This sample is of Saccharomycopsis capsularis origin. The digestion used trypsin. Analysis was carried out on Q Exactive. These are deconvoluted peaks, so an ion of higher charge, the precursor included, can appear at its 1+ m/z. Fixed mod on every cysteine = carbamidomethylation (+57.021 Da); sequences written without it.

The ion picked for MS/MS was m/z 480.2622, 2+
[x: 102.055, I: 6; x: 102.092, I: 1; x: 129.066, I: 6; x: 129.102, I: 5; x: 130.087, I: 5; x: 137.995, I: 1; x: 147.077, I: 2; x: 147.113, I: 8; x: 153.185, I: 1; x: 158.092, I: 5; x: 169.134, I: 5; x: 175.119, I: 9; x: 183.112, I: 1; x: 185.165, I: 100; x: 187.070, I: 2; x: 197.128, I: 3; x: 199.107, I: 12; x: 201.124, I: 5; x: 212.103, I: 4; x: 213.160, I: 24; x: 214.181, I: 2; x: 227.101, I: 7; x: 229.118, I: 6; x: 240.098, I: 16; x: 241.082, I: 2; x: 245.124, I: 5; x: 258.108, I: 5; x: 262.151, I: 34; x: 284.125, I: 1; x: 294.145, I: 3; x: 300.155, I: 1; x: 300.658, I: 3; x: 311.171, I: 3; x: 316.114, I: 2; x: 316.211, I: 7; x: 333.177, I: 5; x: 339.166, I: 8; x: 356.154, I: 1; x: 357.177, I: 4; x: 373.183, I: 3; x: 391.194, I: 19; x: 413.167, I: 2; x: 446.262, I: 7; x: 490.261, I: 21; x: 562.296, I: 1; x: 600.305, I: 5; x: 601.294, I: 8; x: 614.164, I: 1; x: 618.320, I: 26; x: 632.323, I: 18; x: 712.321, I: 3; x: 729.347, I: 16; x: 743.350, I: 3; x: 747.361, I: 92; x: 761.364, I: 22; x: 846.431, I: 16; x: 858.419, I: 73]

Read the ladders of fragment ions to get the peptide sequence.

Precursor record: m/z 480.2622 | charge 2+ | neutral mass 958.510 Da.

Start at 19.018 (water plus a proton) and follow the y series from the C-terminus:
y1 175.119: +156.101 = R
y2 262.151: +87.032 = S
y3 391.194: +129.043 = E
y4 490.261: +99.067 = V
y5 618.320: +128.059 = Q
y6 747.361: +129.041 = E
y7 846.431: +99.070 = V
Gap from the last y ion to MH+: 113.09 = L/I

Matched to LVEQVESR, 958.508 Da calc. The mass differences alone cannot distinguish L from I.

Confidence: firm, 99%
Peak assignments:
102.055: imm E
158.092: y_1-NH3
175.119: y_1
185.165: a_2
201.124: int. VE-CO
213.160: b_2
229.118: int. VE
240.098: int. EQ-H2O
245.124: y_2-NH3
258.108: int. EQ
262.151: y_2
300.658: y_5-H2O^2
339.166: int. VEQ-H2O
357.177: int. VEQ
373.183: y_3-H2O
391.194: y_3
490.261: y_4
600.305: y_5-H2O
601.294: y_5-NH3
618.320: y_5
729.347: y_6-H2O
747.361: y_6
846.431: y_7